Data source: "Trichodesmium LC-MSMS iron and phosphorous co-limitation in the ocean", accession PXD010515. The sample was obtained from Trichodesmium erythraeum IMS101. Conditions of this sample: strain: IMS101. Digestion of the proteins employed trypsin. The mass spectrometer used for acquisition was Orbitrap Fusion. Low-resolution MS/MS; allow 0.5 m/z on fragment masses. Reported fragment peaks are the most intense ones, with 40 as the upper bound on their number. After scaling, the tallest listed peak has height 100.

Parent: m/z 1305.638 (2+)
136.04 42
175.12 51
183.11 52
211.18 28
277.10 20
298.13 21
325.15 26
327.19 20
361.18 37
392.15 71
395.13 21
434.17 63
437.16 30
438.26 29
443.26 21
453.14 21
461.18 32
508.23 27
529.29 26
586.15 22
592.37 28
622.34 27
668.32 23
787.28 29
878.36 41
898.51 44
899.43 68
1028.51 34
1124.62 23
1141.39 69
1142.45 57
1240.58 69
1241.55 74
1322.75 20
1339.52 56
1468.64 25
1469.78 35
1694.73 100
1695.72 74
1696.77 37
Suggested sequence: LYDLSPLNPEEVVNEYLNFADR (near certain, 99%)
Modified residues: none | Formula: C118H176N28O39 | Taxon: Trichodesmium erythraeum | Observed mass: 2609.261 Da | Residues the ladder does not order: L1-Y2, L4-S5, P6-N8, P9-E10, N14-E15, Y16-L17, A20-D21
Matched peaks: 175.12 y1 +R, 361.18 y3 +AD, 508.23 y4 +F, 622.34 y5 +N, 898.51 y7 +YL, 1141.39 y9 +NE, 1240.58 y10 +V, 1339.52 y11 +V, 1468.64 y12 +E, 1694.73 y14 +PE, 277.10 b2 +LY, 392.15 b3 +D, 592.37 b5 +LS, 1469.78 b13, 1322.75 y11-NH3, 899.43 b8-NH3, 1124.62 b10-H2O, 136.04 Y immonium, 1695.72 y14 isotope